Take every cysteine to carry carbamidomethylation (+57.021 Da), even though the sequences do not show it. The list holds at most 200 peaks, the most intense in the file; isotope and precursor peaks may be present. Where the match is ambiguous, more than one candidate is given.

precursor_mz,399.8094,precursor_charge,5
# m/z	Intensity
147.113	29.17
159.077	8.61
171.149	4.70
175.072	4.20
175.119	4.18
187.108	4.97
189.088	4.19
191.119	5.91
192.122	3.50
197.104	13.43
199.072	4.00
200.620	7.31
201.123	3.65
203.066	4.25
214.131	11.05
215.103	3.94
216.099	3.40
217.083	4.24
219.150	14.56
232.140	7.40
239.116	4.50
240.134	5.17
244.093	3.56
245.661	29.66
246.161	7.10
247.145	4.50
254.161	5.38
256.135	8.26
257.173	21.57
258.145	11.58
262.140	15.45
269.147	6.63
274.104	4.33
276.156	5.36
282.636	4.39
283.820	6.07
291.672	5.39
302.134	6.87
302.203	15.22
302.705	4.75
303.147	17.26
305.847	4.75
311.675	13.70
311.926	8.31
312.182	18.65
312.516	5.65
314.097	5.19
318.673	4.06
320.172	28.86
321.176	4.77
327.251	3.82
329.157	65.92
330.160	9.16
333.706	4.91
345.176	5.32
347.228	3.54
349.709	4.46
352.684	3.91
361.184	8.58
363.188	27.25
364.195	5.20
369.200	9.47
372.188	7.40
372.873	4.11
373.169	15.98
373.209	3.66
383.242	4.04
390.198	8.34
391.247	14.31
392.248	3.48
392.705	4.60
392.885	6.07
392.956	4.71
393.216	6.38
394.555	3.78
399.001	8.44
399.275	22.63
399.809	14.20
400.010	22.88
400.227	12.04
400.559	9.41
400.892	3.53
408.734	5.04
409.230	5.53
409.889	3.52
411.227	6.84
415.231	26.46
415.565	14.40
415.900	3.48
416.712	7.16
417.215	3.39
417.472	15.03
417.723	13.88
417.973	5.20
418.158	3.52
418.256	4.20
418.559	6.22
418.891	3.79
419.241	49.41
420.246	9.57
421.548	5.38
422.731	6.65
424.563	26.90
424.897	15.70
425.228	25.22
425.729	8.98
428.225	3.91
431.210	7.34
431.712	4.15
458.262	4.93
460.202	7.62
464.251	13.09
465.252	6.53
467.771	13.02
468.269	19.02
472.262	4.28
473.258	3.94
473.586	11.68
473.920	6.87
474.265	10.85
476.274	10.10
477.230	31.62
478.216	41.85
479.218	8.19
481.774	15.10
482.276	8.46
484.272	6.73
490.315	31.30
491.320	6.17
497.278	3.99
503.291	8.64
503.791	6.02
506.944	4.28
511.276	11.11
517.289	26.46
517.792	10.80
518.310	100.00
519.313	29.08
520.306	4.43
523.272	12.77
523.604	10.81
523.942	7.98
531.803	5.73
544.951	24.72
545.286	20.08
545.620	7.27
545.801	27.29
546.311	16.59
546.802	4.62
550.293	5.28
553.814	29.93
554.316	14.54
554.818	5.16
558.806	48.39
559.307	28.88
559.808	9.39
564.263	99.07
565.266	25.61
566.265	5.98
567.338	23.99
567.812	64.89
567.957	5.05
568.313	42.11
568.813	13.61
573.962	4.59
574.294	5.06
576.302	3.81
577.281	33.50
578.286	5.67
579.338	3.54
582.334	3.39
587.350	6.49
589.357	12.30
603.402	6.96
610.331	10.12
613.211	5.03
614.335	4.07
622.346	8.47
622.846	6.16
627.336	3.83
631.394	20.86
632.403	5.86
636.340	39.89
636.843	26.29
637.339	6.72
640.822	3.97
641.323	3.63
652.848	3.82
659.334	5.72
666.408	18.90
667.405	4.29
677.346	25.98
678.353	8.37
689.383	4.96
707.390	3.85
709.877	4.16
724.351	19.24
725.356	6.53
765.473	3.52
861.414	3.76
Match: GRDVHRAGIATHFVDSEK
Match probability: 0.99
Competing matches: nothing close
Elemental formula: C85H135N29O27; Calculated monoisotopic mass: 1994.0082 Da; Intensity explained: 38%; Bonds covered: 13 of 17; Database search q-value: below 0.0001; Source protein: 3-hydroxyisobutyryl-CoA hydrolase, mitochondrial (Hibch, Q8QZS1); Protein positions: 203-220; Taxon: Mus musculus; Stretches of unproven order: G1-R2, H5-G8
Identified fragments:
  147.113 y1
  197.104 b2-NH3
  214.131 b2
  258.145 y2-H2O
  276.156 y2
  283.820 b8^3+
  302.134 VDS internal
  329.157 b3
  330.160 b3 M+1
  345.176 y3-H2O
  352.684 b6-NH3^2+
  363.188 y3
  364.195 y3 M+1
  399.809 precursor^5+
  400.010 precursor^5+ M+1
  416.712 b8-NH3^2+
  417.215 b8-NH3^2+ M+1
  424.563 b12^3+
  424.897 b12^3+ M+1
  425.228 b8^2+
  425.729 b8^2+ M+1
  428.225 b4
  431.210 y7^2+
  431.712 y7^2+ M+1
  460.202 y4-H2O
  473.258 b9-NH3^2+
  473.586 b13^3+
  473.920 b13^3+ M+1
  478.216 y4
  479.218 y4 M+1
  481.774 b9^2+
  482.276 b9^2+ M+1
  517.289 b10^2+
  517.792 b10^2+ M+1
  523.272 y14^3+
  523.604 y14^3+ M+1
  523.942 y14^3+ M+2
  544.951 b15^3+
  545.286 b15^3+ M+1
  545.620 b15^3+ M+2
  558.806 b11-H2O^2+
  559.307 b11-H2O^2+ M+1
  559.808 b11-H2O^2+ M+2
  567.812 b11^2+
  568.313 b11^2+ M+1
  568.813 b11^2+ M+2
  573.962 b16^3+
  574.294 b16^3+ M+1
  577.281 y5
  578.286 y5 M+1
  627.336 b12-H2O^2+
  636.340 b12^2+
  636.843 b12^2+ M+1
  637.339 b12^2+ M+2
  709.877 b13^2+
  724.351 y6
  725.356 y6 M+1
  861.414 y7
Further peaks fit a co-eluting peptide: YRVVLSSQDK (3+, m/z 398.89): y2 262.140, b2 320.172, y3 390.198, b3 419.241, y4 477.230, b4 518.310, y5 564.263, b5 631.394, y6 677.346

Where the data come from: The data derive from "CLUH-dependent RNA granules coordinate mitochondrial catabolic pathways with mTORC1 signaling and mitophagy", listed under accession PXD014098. This one is from Mus musculus. The study asks how the mRNA-binding protein CLUH organises mitochondrial metabolism in liver cells in response to nutrients. Label-free proteomics compared primary hepatocytes from liver-specific Cluh knockout mice and wild-type littermates, under basal glucose-rich medium and after 2 h of HBSS starvation. Experimental condition: material: primary hepatocytes; genotype: liver-specific Cluh knockout. Cleavage enzyme: trypsin. The measurements used Q Exactive as the mass spectrometer and HCD for fragmentation.